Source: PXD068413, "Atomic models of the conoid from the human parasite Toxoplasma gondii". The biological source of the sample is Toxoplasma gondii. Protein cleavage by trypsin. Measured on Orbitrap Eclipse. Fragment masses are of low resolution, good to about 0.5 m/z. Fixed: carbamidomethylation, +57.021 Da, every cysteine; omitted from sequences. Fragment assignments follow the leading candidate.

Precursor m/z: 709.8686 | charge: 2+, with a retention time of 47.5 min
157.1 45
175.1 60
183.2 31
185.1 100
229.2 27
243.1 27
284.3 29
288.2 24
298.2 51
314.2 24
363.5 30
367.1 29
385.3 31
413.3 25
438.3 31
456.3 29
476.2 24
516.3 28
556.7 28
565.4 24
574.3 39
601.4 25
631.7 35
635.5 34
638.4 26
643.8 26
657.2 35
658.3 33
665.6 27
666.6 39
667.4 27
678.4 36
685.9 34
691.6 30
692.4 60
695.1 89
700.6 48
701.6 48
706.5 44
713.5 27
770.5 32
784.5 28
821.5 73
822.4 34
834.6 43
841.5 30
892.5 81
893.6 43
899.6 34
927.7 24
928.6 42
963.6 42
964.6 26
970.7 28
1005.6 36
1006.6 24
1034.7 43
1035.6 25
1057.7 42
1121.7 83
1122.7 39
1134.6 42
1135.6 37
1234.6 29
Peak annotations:
185.1 → b2
1121.7 → y10
175.1 → y1
298.2 → b3
157.1 → a2 or y1-18
706.5 → y6
834.6 → y7
1034.7 → y9
963.6 → y8
1122.7 → y10 iso1
666.6 → y12^2+
635.5 → y5
385.3 → b4
438.3 → b5-18
1234.6 → y11
367.1 → b4-18
456.3 → b5
516.3 → y4-18
784.5 → b8
713.5 → b7
964.6 → y8 iso1
1035.6 → y9 iso1
288.2 → y2
Hits:
- SPLSAEQATVM[Oxidation]IR (prob. 99%)
Modifications: oxidation on M11 | Elemental formula: C59H103N17O21S | Theoretical neutral mass: 1417.7235 Da | Precursor error: -0.6 ppm | Order not fixed by the main ion series: T9-M11